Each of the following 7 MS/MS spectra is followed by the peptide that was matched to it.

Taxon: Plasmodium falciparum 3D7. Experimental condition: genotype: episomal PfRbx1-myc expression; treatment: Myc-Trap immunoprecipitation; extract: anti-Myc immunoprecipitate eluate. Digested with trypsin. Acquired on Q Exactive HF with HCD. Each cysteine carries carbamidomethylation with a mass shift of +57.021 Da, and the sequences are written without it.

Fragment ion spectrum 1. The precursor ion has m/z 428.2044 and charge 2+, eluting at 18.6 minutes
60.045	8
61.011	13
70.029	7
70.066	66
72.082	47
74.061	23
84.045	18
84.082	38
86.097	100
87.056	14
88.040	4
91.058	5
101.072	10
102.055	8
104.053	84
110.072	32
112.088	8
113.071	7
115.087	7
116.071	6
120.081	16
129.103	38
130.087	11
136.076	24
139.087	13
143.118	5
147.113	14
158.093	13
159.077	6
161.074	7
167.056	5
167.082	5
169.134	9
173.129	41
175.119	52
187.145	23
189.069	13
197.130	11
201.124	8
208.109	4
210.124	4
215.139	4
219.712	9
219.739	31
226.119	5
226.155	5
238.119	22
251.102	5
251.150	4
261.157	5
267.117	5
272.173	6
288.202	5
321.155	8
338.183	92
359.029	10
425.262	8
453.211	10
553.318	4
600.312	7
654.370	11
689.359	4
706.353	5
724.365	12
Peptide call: MGTIDYR
Certainty: 99%
Next best: none
Ion assignments:
60.045	8	unassigned
61.011	13	unassigned
70.029	7	unassigned
70.066	66	unassigned
72.082	47	unassigned
74.061	23	imm T
84.045	18	unassigned
84.082	38	unassigned
86.097	100	imm L/I
87.056	14	unassigned
88.040	4	imm D
91.058	5	unassigned
101.072	10	unassigned
102.055	8	unassigned
104.053	84	imm M
110.072	32	unassigned
112.088	8	imm R-NH3
113.071	7	unassigned
115.087	7	unassigned
116.071	6	unassigned
120.081	16	unassigned
129.103	38	unassigned
130.087	11	unassigned
136.076	24	imm Y
139.087	13	unassigned
143.118	5	unassigned
147.113	14	unassigned
158.093	13	y_1-NH3
159.077	6	unassigned
161.074	7	a_2
167.056	5	unassigned
167.082	5	unassigned
169.134	9	unassigned
173.129	41	unassigned
175.119	52	y_1
187.145	23	unassigned
189.069	13	b_2
197.130	11	unassigned
201.124	8	unassigned
208.109	4	unassigned
210.124	4	unassigned
215.139	4	unassigned
219.712	9	unassigned
219.739	31	unassigned
226.119	5	unassigned
226.155	5	unassigned
238.119	22	unassigned
251.102	5	unassigned
251.150	4	unassigned
261.157	5	unassigned
267.117	5	unassigned
272.173	6	unassigned
288.202	5	unassigned
321.155	8	y_2-NH3
338.183	92	y_2
359.029	10	unassigned
425.262	8	unassigned
453.211	10	y_3
553.318	4	unassigned
600.312	7	unassigned
654.370	11	unassigned
689.359	4	unassigned
706.353	5	y_6-H2O
724.365	12	y_6

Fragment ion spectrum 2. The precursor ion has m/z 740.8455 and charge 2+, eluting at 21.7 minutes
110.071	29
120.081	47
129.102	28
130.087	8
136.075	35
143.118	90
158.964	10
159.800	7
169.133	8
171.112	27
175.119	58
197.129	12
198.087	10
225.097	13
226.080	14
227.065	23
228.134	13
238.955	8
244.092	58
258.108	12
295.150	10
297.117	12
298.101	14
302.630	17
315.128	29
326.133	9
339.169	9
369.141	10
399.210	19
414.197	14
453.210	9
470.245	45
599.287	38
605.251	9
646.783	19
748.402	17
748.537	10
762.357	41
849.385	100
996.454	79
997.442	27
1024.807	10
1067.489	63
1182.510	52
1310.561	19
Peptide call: AVQDAFSYEASHR
Certainty: 99%
Next best: none
Ion assignments:
110.071	29	imm H
120.081	47	imm F
129.102	28	unassigned
130.087	8	unassigned
136.075	35	imm Y
143.118	90	a_2
158.964	10	unassigned
159.800	7	unassigned
169.133	8	unassigned
171.112	27	b_2
175.119	58	y_1
197.129	12	unassigned
198.087	10	unassigned
225.097	13	SH internal
226.080	14	unassigned
227.065	23	unassigned
228.134	13	VQ internal
238.955	8	unassigned
244.092	58	QD internal
258.108	12	unassigned
295.150	10	y_2-NH3
297.117	12	unassigned
298.101	14	unassigned
302.630	17	unassigned
315.128	29	QDA internal
326.133	9	unassigned
339.169	9	unassigned
369.141	10	unassigned
399.210	19	y_3
414.197	14	b_4
453.210	9	unassigned
470.245	45	y_4
599.287	38	y_5
605.251	9	unassigned
646.783	19	y_11-H2O++
748.402	17	unassigned
748.537	10	unassigned
762.357	41	y_6
849.385	100	y_7
996.454	79	y_8
997.442	27	unassigned
1024.807	10	unassigned
1067.489	63	y_9
1182.510	52	y_10
1310.561	19	y_11

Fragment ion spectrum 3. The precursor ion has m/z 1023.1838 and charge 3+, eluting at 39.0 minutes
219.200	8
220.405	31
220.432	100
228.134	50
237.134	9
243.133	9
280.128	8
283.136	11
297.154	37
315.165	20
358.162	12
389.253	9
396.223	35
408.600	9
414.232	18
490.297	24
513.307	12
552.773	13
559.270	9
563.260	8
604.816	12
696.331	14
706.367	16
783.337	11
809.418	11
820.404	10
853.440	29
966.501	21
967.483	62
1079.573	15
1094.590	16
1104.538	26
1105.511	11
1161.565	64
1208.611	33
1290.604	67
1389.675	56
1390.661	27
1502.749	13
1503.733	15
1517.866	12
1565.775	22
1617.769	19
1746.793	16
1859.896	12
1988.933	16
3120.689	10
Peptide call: NLSVVHSTQIEIEDIVEGHNFSETLTR
Certainty: 99%
Next best: none
Ion assignments:
219.200	8	unassigned
220.405	31	unassigned
220.432	100	unassigned
228.134	50	b_2
237.134	9	VH internal
243.133	9	IE internal
280.128	8	unassigned
283.136	11	unassigned
297.154	37	b_3-H2O
315.165	20	b_3
358.162	12	IED internal
389.253	9	y_3
396.223	35	b_4-H2O
408.600	9	unassigned
414.232	18	b_4
490.297	24	y_4
513.307	12	b_5
552.773	13	y_9++
559.270	9	unassigned
563.260	8	unassigned
604.816	12	b_11++
696.331	14	unassigned
706.367	16	y_6
783.337	11	unassigned
809.418	11	unassigned
820.404	10	unassigned
853.440	29	y_7
966.501	21	b_9
967.483	62	y_8
1079.573	15	b_10
1094.590	16	unassigned
1104.538	26	y_9
1105.511	11	unassigned
1161.565	64	y_10
1208.611	33	b_11
1290.604	67	y_11
1389.675	56	y_12
1390.661	27	unassigned
1502.749	13	y_13
1503.733	15	unassigned
1517.866	12	unassigned
1565.775	22	b_14
1617.769	19	y_14
1746.793	16	unassigned
1859.896	12	y_16
1988.933	16	y_17
3120.689	10	unassigned

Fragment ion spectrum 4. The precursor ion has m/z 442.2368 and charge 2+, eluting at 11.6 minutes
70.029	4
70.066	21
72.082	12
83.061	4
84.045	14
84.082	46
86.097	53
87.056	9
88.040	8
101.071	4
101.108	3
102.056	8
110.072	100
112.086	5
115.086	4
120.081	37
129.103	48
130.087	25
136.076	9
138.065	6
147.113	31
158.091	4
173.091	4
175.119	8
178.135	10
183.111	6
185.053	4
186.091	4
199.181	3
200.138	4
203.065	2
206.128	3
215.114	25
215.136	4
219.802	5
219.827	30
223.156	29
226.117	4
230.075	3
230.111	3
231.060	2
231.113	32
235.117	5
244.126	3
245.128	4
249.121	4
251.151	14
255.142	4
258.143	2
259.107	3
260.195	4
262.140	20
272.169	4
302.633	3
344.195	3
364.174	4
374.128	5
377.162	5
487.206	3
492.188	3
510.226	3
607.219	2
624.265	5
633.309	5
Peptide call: HIGSDNLK
Certainty: 90%
Next best: none
Ion assignments:
70.029	4	unassigned
70.066	21	unassigned
72.082	12	unassigned
83.061	4	unassigned
84.045	14	unassigned
84.082	46	imm K-NH3
86.097	53	imm L/I
87.056	9	imm N
88.040	8	unassigned
101.071	4	unassigned
101.108	3	imm K
102.056	8	unassigned
110.072	100	imm H
112.086	5	unassigned
115.086	4	unassigned
120.081	37	unassigned
129.103	48	y_1-H2O
130.087	25	y_1-NH3
136.076	9	unassigned
138.065	6	unassigned
147.113	31	y_1
158.091	4	unassigned
173.091	4	unassigned
175.119	8	unassigned
178.135	10	unassigned
183.111	6	unassigned
185.053	4	unassigned
186.091	4	unassigned
199.181	3	unassigned
200.138	4	unassigned
203.065	2	unassigned
206.128	3	unassigned
215.114	25	unassigned
215.136	4	unassigned
219.802	5	unassigned
219.827	30	unassigned
223.156	29	a_2
226.117	4	unassigned
230.075	3	unassigned
230.111	3	unassigned
231.060	2	unassigned
231.113	32	unassigned
235.117	5	unassigned
244.126	3	unassigned
245.128	4	unassigned
249.121	4	unassigned
251.151	14	b_2
255.142	4	unassigned
258.143	2	IGS internal
259.107	3	unassigned
260.195	4	y_2
262.140	20	unassigned
272.169	4	unassigned
302.633	3	unassigned
344.195	3	unassigned
364.174	4	unassigned
374.128	5	GSDN internal
377.162	5	unassigned
487.206	3	unassigned
492.188	3	unassigned
510.226	3	b_5
607.219	2	unassigned
624.265	5	b_6
633.309	5	y_6

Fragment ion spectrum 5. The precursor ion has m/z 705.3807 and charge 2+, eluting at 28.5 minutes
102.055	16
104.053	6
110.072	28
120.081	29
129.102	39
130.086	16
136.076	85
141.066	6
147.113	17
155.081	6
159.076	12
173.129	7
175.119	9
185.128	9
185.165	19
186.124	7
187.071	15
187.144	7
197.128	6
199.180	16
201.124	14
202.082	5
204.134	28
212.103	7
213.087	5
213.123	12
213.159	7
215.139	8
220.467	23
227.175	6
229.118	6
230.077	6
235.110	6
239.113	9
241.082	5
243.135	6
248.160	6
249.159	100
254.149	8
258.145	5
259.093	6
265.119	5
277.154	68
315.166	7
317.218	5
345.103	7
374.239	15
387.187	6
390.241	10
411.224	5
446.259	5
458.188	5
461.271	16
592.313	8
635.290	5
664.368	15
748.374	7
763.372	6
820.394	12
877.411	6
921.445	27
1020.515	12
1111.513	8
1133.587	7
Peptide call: YIIVTGGNMSGLGK
Certainty: 90%
Next best: none
Ion assignments:
102.055	16	unassigned
104.053	6	imm M
110.072	28	unassigned
120.081	29	unassigned
129.102	39	y_1-H2O
130.086	16	y_1-NH3
136.076	85	imm Y
141.066	6	TG-H2O internal
147.113	17	y_1
155.081	6	unassigned
159.076	12	TG internal
173.129	7	VT-CO internal
175.119	9	unassigned
185.128	9	unassigned
185.165	19	IV-CO internal
186.124	7	y_2-H2O
187.071	15	unassigned
187.144	7	unassigned
197.128	6	unassigned
199.180	16	II-CO internal
201.124	14	VT internal
202.082	5	unassigned
204.134	28	y_2
212.103	7	unassigned
213.087	5	unassigned
213.123	12	unassigned
213.159	7	IV internal
215.139	8	unassigned
220.467	23	unassigned
227.175	6	II internal
229.118	6	unassigned
230.077	6	unassigned
235.110	6	unassigned
239.113	9	unassigned
241.082	5	unassigned
243.135	6	unassigned
248.160	6	unassigned
249.159	100	a_2
254.149	8	unassigned
258.145	5	VTG internal
259.093	6	unassigned
265.119	5	unassigned
277.154	68	b_2
315.166	7	VTGG internal
317.218	5	y_3
345.103	7	unassigned
374.239	15	y_4
387.187	6	unassigned
390.241	10	b_3
411.224	5	unassigned
446.259	5	unassigned
458.188	5	unassigned
461.271	16	y_5
592.313	8	y_6
635.290	5	unassigned
664.368	15	unassigned
748.374	7	unassigned
763.372	6	y_8
820.394	12	y_9
877.411	6	unassigned
921.445	27	y_10
1020.515	12	y_11
1111.513	8	unassigned
1133.587	7	y_12

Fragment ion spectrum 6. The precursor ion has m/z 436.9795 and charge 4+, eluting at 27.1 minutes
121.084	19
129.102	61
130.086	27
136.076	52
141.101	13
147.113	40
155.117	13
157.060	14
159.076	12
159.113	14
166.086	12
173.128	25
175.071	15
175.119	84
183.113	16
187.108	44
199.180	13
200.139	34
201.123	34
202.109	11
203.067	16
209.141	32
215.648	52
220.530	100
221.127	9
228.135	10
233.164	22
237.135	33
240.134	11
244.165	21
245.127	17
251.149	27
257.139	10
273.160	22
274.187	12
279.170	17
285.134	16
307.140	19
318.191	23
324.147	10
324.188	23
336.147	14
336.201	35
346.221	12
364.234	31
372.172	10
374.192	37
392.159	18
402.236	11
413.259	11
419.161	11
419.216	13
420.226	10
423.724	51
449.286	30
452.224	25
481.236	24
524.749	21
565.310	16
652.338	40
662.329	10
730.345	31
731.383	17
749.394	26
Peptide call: LLHFSVSDVSDDVRR
Certainty: 99%
Next best: none
Ion assignments:
121.084	19	unassigned
129.102	61	unassigned
130.086	27	unassigned
136.076	52	unassigned
141.101	13	unassigned
147.113	40	unassigned
155.117	13	unassigned
157.060	14	unassigned
159.076	12	unassigned
159.113	14	unassigned
166.086	12	unassigned
173.128	25	unassigned
175.071	15	unassigned
175.119	84	y_1
183.113	16	unassigned
187.108	44	unassigned
199.180	13	a_2
200.139	34	unassigned
201.123	34	unassigned
202.109	11	unassigned
203.067	16	unassigned
209.141	32	unassigned
215.648	52	y_3++
220.530	100	unassigned
221.127	9	unassigned
228.135	10	unassigned
233.164	22	unassigned
237.135	33	unassigned
240.134	11	unassigned
244.165	21	unassigned
245.127	17	unassigned
251.149	27	unassigned
257.139	10	unassigned
273.160	22	y_4++
274.187	12	unassigned
279.170	17	unassigned
285.134	16	unassigned
307.140	19	unassigned
318.191	23	unassigned
324.147	10	unassigned
324.188	23	unassigned
336.147	14	unassigned
336.201	35	unassigned
346.221	12	b_3-H2O
364.234	31	b_3
372.172	10	unassigned
374.192	37	y_6++
392.159	18	unassigned
402.236	11	unassigned
413.259	11	y_3-NH3
419.161	11	unassigned
419.216	13	unassigned
420.226	10	unassigned
423.724	51	y_7++
449.286	30	unassigned
452.224	25	unassigned
481.236	24	y_8++
524.749	21	y_9++
565.310	16	unassigned
652.338	40	unassigned
662.329	10	unassigned
730.345	31	y_6-NH3
731.383	17	unassigned
749.394	26	unassigned

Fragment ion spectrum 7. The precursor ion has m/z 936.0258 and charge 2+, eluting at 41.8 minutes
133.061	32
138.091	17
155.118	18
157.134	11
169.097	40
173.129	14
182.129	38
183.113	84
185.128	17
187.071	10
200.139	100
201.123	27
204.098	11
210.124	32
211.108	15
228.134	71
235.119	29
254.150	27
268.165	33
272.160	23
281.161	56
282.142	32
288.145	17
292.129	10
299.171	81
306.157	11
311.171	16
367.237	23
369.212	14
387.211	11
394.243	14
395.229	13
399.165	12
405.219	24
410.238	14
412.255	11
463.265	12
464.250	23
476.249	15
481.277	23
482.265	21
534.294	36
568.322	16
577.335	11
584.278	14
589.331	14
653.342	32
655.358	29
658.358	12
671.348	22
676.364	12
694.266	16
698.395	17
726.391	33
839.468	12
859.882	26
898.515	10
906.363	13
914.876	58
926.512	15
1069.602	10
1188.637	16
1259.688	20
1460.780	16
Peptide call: QVALSLASGFLLHPAVTF
Certainty: 90%
Next best: none
Ion assignments:
133.061	32	unassigned
138.091	17	unassigned
155.118	18	unassigned
157.134	11	unassigned
169.097	40	unassigned
173.129	14	unassigned
182.129	38	unassigned
183.113	84	unassigned
185.128	17	unassigned
187.071	10	unassigned
200.139	100	a_2
201.123	27	unassigned
204.098	11	unassigned
210.124	32	b_2-H2O
211.108	15	b_2-NH3
228.134	71	b_2
235.119	29	unassigned
254.150	27	ALS-H2O internal
268.165	33	PAV internal
272.160	23	ALS internal
281.161	56	b_3-H2O
282.142	32	b_3-NH3
288.145	17	unassigned
292.129	10	SGF internal
299.171	81	b_3
306.157	11	HPA internal
311.171	16	unassigned
367.237	23	unassigned
369.212	14	PAVT internal
387.211	11	unassigned
394.243	14	b_4-H2O
395.229	13	b_4-NH3
399.165	12	unassigned
405.219	24	unassigned
410.238	14	unassigned
412.255	11	b_4
463.265	12	unassigned
464.250	23	unassigned
476.249	15	unassigned
481.277	23	b_5-H2O
482.265	21	b_5-NH3
534.294	36	y_5
568.322	16	unassigned
577.335	11	unassigned
584.278	14	unassigned
589.331	14	unassigned
653.342	32	y_6-H2O
655.358	29	unassigned
658.358	12	unassigned
671.348	22	y_6
676.364	12	unassigned
694.266	16	unassigned
698.395	17	unassigned
726.391	33	unassigned
839.468	12	unassigned
859.882	26	unassigned
898.515	10	unassigned
906.363	13	unassigned
914.876	58	unassigned
926.512	15	unassigned
1069.602	10	b_11-H2O
1188.637	16	y_11
1259.688	20	y_12
1460.780	16	unassigned